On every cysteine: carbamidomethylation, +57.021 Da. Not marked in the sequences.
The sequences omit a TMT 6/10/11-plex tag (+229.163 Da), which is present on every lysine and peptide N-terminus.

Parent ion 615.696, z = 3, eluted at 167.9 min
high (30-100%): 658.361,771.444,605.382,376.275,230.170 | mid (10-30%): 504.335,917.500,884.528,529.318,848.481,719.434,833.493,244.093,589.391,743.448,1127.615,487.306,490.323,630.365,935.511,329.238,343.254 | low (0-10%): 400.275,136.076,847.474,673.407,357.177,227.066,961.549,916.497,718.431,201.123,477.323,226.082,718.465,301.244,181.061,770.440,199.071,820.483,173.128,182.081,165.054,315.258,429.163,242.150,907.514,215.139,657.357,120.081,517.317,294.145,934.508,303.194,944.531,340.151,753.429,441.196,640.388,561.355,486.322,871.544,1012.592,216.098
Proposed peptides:
1) VAEELIQDITQK (99%)
Chemical formula: C76[13C]8H143N17[15N]2O26
Matched intensity: 69%
Bond coverage: 11 of 11
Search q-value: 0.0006
Protein's organism: Homo sapiens
Neutral mass: 1844.066 Da
Cleavage: one end was not made by the enzyme
Residues whose order the peaks leave open: none
Assigned peaks:
376.275,y1
504.335,y2
605.382,y3
303.194,y3++
718.465,y4
833.493,y5
961.549,y6
329.238,b1
400.275,b2
529.318,b3
658.361,b4
771.444,b5
884.528,b6
1012.592,b7
1127.615,b8
486.322,y2-H2O
487.306,y2-NH3
944.531,y6-NH3
753.429,b5-H2O
301.244,a1
630.365,a4
743.448,a5
215.139,int IT
216.098,int QD-CO
242.150,int IQ
244.093,int QD
357.177,int IQD
230.170,whole tag

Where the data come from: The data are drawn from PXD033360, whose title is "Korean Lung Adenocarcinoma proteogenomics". This sample is of Homo sapiens origin. Digested with trypsin. The instrument in this experiment was Q Exactive; ions were fragmented by HCD.